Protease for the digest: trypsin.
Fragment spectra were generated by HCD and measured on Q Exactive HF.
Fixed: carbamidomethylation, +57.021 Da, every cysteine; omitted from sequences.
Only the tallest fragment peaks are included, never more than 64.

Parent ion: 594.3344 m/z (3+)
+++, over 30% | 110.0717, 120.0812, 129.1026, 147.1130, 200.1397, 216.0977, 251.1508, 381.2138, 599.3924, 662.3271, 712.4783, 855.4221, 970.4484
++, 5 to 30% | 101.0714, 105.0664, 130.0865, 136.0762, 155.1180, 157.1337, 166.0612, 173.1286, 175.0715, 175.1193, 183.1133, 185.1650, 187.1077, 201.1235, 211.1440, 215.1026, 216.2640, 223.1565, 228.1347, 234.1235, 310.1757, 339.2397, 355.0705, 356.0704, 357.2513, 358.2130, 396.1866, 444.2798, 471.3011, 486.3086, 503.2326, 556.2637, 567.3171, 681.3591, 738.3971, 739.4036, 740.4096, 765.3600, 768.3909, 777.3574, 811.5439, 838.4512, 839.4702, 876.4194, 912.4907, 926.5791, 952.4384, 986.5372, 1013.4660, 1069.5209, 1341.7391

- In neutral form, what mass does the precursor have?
  1779.981 Da. Working: subtract the proton mass 1.00728 from the m/z, then multiply by 3.

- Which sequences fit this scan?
  KPLFIIVDSSNSVAYK (confidence 99%)

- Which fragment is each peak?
  147.1130 (y1+); 310.1757 (y2+); 381.2138 (y3+); 567.3171 (y5+); 681.3591 (y6+); 768.3909 (y7+); 855.4221 (y8+); 970.4484 (y9+); 1069.5209 (y10+); 339.2397 (b3+); 486.3086 (b4+); 599.3924 (b5+); 712.4783 (b6+); 811.5439 (b7+); 926.5791 (b8+); 129.1026 (y1-H2O+); 130.0865 (y1-NH3+); 952.4384 (y9-H2O+); 105.0664 (b2-NH3++); 175.0715 (SS internal); 187.1077 (SV internal); 211.1440 (PL internal); 215.1026 (VD internal); 358.2130 (PLF internal); 471.3011 (PLFI internal); 120.0812 (imm(F)); 136.0762 (imm(Y))